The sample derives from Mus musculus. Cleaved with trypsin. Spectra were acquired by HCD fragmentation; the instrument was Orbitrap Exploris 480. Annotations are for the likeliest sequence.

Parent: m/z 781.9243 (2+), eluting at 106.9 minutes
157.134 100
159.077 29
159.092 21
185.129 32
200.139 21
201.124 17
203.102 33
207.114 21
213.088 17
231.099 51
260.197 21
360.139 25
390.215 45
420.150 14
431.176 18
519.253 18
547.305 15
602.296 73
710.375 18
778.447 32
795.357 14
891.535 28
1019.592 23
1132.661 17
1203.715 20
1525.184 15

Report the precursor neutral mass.
Neutral mass = 2 × (m/z − 1.00728) = 1561.834 Da.

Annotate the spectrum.
- a2, 203.10
- b2-H2O, 213.09
- b2, 231.10
- y2, 260.20
- b3, 360.14
- b4, 431.18
- y6, 778.45
- y7, 891.54
- y8, 1019.59
- y9, 1132.66
- y10, 1203.72

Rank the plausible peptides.
TEEALQLYNQIIK, 99%

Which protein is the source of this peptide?
Signal recognition particle subunit SRP72 (Srp72, F8VQC1), residues 242 to 254.

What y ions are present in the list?
y2, y6, y7, y8, y9 and y10.

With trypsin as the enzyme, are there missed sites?
No.